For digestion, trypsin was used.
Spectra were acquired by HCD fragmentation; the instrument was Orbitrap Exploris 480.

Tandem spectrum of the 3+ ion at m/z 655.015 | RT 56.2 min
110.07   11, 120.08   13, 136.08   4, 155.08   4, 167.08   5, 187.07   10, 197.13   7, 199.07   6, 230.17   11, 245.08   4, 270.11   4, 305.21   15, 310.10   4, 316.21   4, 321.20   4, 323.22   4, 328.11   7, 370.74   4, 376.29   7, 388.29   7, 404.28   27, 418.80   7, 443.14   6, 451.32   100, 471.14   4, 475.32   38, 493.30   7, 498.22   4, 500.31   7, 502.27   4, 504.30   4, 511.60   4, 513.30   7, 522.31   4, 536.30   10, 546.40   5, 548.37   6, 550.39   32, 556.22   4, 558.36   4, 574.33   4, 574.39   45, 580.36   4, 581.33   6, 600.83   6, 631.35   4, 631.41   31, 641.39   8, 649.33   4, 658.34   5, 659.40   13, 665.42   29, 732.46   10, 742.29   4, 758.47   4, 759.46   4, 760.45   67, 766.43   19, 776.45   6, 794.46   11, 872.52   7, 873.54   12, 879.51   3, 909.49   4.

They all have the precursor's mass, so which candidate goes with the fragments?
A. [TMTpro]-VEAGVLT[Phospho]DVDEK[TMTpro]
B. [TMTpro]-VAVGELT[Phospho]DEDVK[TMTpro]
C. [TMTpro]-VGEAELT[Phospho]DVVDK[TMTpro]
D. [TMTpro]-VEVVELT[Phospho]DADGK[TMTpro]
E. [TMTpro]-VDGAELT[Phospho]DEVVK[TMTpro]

Candidate B. Count of matched b and y ions: 7 for A, 11 for B, 4 for C, 2 for D and 3 for E.

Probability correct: 99%
Peak labels:
- 187.07: int GE
- 245.08: int DE
- 305.21: whole tag
- 376.29: a1
- 404.28: b1
- 451.32: y1
- 475.32: b2
- 546.40: a3
- 550.39: y2
- 574.39: b3
- 631.41: b4
- 649.33: prec-NH3+++
- 665.42: y3
- 732.46: a5
- 760.45: b5
- 776.45: y4-H2O
- 794.46: y4
- 873.54: b6
- 909.49: y5